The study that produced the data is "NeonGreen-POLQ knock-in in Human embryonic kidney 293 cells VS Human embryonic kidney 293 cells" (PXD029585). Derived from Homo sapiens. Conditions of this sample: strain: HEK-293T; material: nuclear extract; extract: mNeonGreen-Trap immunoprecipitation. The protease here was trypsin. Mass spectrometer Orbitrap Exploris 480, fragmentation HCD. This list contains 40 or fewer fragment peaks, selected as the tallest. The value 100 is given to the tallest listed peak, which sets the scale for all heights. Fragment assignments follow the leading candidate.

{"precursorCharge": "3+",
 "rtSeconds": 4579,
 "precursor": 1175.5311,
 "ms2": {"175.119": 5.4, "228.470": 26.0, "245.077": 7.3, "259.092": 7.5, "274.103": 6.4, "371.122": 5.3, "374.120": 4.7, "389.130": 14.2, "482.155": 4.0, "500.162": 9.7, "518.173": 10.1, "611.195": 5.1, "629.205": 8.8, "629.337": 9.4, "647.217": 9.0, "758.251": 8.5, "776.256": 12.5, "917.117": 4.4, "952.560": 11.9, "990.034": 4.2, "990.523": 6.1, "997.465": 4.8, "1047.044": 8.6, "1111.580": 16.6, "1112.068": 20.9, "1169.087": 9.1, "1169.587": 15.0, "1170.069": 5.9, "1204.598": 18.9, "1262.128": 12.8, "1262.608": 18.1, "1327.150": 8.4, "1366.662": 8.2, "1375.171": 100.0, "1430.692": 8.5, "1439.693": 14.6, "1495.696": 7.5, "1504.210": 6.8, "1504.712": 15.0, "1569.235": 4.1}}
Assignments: 175.119 -> y_1 +R; 629.337 -> y_6; 952.560 -> y_9 +PLL; 990.034 -> y_18++; 1047.044 -> y_19++ +N; 1111.580 -> y_20++ +E; 1169.087 -> y_21++ +D; 1204.598 -> y_22++ +A; 1262.128 -> y_23++ +D; 1375.171 -> y_25++ +PE; 1439.693 -> y_26++ +E; 1504.210 -> y_27++ +E; 274.103 -> b_3 +TGD; 389.130 -> b_4 +D; 518.173 -> b_5 +E; 647.217 -> b_6 +E; 776.256 -> b_7 +E; 1366.662 -> y_25-NH3++; 1430.692 -> y_26-H2O++; 1495.696 -> y_27-NH3++; 371.122 -> b_4-H2O; 500.162 -> b_5-H2O; 629.205 -> b_6-H2O; 758.251 -> b_7-H2O; 245.077 -> int DE; 259.092 -> int EE; 374.120 -> int DEE; 1169.587 -> y_21++ 13C; 1504.712 -> y_27++ 13C
Peptide call: TGDDEEEPEDADENAEEELLRGEPLLPAGTQR
Probability correct: 90%
Modifications: none; Backbone bonds with an ion: 14 of 31; Protein: Putative GTP-binding protein 6 (GTPBP6, O43824); Residues: 66-97